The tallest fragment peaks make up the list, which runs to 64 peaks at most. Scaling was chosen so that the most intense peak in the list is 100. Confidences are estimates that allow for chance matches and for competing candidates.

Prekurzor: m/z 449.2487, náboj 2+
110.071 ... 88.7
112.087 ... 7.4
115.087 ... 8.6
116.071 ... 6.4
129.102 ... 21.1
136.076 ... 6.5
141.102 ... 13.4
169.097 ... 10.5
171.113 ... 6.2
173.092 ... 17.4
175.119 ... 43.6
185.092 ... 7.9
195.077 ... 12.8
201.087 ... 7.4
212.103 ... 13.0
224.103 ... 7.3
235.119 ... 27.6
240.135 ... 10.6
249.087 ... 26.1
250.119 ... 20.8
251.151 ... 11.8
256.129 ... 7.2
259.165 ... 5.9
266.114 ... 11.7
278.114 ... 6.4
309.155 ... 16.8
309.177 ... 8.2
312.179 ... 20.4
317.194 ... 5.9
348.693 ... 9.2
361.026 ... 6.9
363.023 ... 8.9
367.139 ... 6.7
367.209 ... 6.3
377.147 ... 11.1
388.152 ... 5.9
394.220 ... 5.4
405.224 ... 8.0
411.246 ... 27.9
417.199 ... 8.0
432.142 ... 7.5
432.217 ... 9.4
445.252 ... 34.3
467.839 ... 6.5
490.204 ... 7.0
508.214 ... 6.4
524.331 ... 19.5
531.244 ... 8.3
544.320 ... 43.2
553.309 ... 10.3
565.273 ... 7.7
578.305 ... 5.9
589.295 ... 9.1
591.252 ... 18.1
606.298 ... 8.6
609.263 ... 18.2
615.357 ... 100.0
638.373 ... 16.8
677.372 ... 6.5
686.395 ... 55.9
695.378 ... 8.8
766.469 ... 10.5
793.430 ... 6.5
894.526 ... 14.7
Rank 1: NPAAVQRAA (firm)
Mods: none
Calculated monoisotopic mass: 896.4828 Da
Error: +0.0 ppm
Bond coverage: 5 of 8
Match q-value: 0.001
Protein: Guanylate-binding protein 4 (GBP4, Q96PP9)
Protein positions: 338-346
Species: Homo sapiens
Neutral mass: 896.483 Da
Assigned peaks:
112.09: imm(R-NH3)
195.08: b2-NH3
212.10: b2
240.14: internal PAA
266.11: b3-NH3
317.19: y3
445.25: y4
544.32: y5
615.36: y6
686.40: y7
Probably mixed in: EALHQKNIVHR/3 at m/z 448.92, with y1 175.12, b2 201.09, y2 312.18, y3 411.25, y4 524.33, y5 638.37, y6 766.47, y7 894.53

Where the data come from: Species of origin: Homo sapiens. Sample conditions: material: lung tumor tissue; clinical group: non-small cell lung carcinoma; extract: MHC class I immunoprecipitation (W6/32), eluted peptides. Data were acquired on peptides that had not been treated with a protease. The experiment used orbitrap as its mass spectrometer.